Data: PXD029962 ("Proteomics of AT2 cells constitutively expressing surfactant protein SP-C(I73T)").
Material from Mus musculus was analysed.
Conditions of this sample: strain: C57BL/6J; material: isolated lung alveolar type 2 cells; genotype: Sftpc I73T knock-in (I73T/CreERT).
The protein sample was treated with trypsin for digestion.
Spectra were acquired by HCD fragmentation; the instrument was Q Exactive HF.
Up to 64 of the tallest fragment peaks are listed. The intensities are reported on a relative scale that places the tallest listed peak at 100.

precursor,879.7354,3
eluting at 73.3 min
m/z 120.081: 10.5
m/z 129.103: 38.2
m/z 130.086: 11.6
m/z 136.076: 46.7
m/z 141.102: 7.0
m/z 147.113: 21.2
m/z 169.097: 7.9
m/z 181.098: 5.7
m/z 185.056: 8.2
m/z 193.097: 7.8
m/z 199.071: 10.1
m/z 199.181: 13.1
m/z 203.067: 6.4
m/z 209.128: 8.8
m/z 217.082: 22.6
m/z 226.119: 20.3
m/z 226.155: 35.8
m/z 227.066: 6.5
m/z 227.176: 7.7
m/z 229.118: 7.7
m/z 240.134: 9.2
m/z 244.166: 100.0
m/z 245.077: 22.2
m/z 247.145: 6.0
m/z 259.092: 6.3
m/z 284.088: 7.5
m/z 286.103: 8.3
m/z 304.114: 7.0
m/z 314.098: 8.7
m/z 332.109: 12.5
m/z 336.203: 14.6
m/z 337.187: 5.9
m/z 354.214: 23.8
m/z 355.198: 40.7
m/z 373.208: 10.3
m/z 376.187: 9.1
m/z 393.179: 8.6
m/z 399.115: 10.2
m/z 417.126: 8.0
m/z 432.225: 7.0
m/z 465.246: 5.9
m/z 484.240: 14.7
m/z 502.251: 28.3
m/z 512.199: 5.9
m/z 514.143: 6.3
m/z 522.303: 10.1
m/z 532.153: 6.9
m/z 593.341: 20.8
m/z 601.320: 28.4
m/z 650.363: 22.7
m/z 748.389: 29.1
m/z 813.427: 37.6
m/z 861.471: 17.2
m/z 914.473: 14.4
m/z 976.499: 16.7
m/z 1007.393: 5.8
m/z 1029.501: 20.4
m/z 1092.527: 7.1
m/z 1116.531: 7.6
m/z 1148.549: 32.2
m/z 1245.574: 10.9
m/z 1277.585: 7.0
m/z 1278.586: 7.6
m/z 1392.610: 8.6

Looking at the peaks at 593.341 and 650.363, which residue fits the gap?
Between the peaks lies a gap of 57.022, matching glycine (G), for which the residue mass is 57.021.

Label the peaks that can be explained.
y1 147.113; y2 244.166; y3 373.208; y4 502.251; y5 601.320; y6 748.389; y7 861.471; y8 976.499; y10 1148.549; y11 1277.585; y12 1392.610; b2 226.155; b3 354.214; b5 522.303; b6 593.341; b7 650.363; b8 813.427; b9 914.473; b10 1029.501; b11 1116.531; b12 1245.574; y1-H2O 129.103; y1-NH3 130.086; y3-H2O 355.198; y4-H2O 484.240; b2-NH3 209.128; b3-H2O 336.203; b3-NH3 337.187; b3-NH3++ 169.097; DS-H2O internal 185.056; TD-H2O internal 199.071; DS internal 203.067; TD internal 217.082; PQ internal 226.119; ED-H2O internal 227.066; DL internal 229.118; PAA internal 240.134; ED internal 245.077; FV internal 247.145; EE internal 259.092; TDS-H2O internal 286.103; TDS internal 304.114; DSE-H2O internal 314.098; DSE internal 332.109; DLF internal 376.187; AGYT internal 393.179; DEGD internal 417.126; PQPAA internal 465.246; F immonium 120.081; Y immonium 136.076; y11 iso1 1278.586

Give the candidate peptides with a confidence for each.
KPQPAAGYTDSEDEGDDLFVEEPK - 99%

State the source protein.
Transport and Golgi organization protein 1 homolog (Mia3, Q8BI84), residues 411 to 434.

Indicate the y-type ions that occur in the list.
y1, y2, y3, y4, y5, y6, y7, y8, y10, y11 and y12.